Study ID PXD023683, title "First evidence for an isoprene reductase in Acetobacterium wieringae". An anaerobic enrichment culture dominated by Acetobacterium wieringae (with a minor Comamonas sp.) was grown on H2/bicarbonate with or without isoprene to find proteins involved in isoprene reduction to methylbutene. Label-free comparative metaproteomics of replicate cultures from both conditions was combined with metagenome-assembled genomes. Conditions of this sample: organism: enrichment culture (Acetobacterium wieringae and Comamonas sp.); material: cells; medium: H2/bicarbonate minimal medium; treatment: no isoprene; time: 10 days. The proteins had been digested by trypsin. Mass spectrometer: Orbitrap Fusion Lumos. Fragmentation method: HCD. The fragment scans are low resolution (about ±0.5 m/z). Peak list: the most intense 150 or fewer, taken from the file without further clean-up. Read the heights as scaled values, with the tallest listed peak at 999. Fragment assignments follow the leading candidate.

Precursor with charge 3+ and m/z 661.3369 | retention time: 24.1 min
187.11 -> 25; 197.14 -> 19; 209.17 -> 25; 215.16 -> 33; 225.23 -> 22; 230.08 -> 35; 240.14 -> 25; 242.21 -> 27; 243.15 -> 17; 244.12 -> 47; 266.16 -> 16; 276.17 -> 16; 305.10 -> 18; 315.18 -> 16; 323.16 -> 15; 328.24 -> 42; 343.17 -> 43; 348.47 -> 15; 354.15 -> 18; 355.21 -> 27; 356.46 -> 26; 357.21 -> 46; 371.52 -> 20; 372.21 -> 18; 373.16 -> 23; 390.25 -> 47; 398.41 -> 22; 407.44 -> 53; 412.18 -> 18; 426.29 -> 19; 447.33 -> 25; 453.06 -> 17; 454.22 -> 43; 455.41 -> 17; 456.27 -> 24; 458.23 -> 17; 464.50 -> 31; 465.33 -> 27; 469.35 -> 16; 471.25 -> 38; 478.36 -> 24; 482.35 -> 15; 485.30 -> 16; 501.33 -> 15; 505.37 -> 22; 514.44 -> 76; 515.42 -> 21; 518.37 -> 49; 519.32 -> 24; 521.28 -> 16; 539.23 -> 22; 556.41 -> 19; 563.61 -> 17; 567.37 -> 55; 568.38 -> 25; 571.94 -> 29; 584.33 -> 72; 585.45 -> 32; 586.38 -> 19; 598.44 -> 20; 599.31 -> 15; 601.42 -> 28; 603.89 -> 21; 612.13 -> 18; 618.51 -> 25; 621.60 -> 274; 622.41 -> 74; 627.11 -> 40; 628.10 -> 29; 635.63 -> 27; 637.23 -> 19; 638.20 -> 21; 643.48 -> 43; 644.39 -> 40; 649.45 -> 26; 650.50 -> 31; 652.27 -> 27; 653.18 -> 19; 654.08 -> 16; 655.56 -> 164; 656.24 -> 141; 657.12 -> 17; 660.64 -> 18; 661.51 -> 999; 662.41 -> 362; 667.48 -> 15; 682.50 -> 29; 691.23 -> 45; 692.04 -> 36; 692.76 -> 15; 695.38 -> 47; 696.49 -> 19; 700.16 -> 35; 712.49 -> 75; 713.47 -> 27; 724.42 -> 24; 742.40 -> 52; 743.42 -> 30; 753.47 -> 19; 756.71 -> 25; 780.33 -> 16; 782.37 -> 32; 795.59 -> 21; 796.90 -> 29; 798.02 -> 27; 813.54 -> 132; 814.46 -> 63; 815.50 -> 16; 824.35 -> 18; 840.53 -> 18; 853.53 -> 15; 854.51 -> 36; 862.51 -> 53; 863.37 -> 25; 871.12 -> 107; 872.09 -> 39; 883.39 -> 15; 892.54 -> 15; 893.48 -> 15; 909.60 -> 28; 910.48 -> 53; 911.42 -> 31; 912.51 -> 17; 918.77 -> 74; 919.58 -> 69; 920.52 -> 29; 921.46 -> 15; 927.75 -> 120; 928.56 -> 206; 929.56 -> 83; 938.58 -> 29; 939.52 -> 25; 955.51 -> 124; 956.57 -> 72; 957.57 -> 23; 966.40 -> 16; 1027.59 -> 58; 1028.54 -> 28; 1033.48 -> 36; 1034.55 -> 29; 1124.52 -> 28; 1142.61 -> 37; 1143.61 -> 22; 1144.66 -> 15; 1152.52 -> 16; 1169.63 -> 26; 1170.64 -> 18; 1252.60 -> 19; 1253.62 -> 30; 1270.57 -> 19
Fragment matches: 276.17 y2, 390.25 y3, 518.37 y4, 742.40 y6, 813.54 y7, 407.44 y7^2+, 928.56 y8, 1027.59 y9, 514.44 y9^2+, 1142.61 y10, 571.94 y10^2+, 700.16 y12^2+, 756.71 y13^2+, 871.12 y15^2+, 927.75 y16^2+, 242.21 b2, 357.21 b3, 471.25 b4, 584.33 b5, 712.49 b6, 840.53 b7, 955.51 b8, 478.36 b8^2+, 1169.63 b10, 796.90 b14^2+, 372.21 y3-H2O, 501.33 y4-NH3, 225.23 b2-NH3, 567.37 b5-NH3, 568.38 b5-NH3 isotope, 713.47 b6 isotope, 743.42 y6 isotope, 814.46 y7 isotope, 929.56 y8 isotope, 956.57 b8 isotope, 1028.54 y9 isotope, 1143.61 y10 isotope, 1170.64 b10 isotope
Candidates:
* KLDNLQQDVDASHKNEK, probability 99%
Mods: none
Molecular formula: C82H136N26O31
Precursor error: +1.2 ppm
Share of listed intensity explained: 30%
Backbone bonds with an ion: 14 of 16
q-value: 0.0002
Stretches of unproven order: S12-H13, E16-K17